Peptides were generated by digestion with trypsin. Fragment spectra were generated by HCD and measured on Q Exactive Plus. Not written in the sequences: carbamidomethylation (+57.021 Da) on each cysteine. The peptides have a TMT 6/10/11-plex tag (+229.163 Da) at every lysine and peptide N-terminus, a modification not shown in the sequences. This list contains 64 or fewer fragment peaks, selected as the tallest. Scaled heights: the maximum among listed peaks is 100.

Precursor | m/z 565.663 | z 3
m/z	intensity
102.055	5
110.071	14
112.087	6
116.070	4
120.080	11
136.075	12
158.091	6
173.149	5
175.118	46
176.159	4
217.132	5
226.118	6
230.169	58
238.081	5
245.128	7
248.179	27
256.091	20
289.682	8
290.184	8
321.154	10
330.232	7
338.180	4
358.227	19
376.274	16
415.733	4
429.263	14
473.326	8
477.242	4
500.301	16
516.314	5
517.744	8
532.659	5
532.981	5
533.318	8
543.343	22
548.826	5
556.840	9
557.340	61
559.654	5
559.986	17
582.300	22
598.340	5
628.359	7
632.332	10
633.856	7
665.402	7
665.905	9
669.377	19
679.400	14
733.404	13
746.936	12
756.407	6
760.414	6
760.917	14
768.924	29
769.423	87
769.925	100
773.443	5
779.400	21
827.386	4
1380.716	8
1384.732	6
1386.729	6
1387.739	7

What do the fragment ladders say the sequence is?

Since the precursor at m/z 565.663 has charge 3+, its neutral mass is 1693.967 Da.

The y series is read from the C-terminus and starts from water plus a proton (19.018):
y1 175.118: +156.100 = R
y2 338.180: +163.062 = Y
y4 582.300: +244.120 = a gap, perhaps F + P, or L/I + M
MH+ minus the last y ion: 1112.67 = unidentified residues

b series, reading in from the N-terminus, initial value a proton (1.007):
b1 358.227: +357.220 = Q with the terminal +229.16
b2 429.263: +71.036 = A
b3 500.301: +71.038 = A
b4 628.359: +128.058 = Q

From b 628.359, y 582.300 and the neutral mass: 485.32 = a gap, perhaps K(+229.16) + Q

The steps fix QAAQ{485.32}{244.120}YR, where a mass stands for residues that they leave open.

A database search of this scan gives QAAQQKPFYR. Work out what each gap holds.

QK(tmt) accounts for the 485.32 gap (calc. 485.316).
PF accounts for the 244.120 gap (calc. 244.121).
Whole peptide: calculated 1693.967 Da, measured 1693.967.

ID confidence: very high
Ion assignments:
- Imm-R-NH3, 112.087
- Imm-F, 120.080
- Imm-Y, 136.075
- y1-NH3, 158.091
- y1, 175.118
- cleaved tag, 230.169
- y2-NH3, 321.154
- a1, 330.232
- y2, 338.180
- b1, 358.227
- b2, 429.263
- b3, 500.301
- b6-NH3++, 548.826
- b6++, 557.340
- precursor-H2O+++, 559.654
- precursor-NH3+++, 559.986
- y4, 582.300
- y7++, 598.340
- b4, 628.359
- y8++, 633.856
- y9++, 669.377
- b8++, 679.400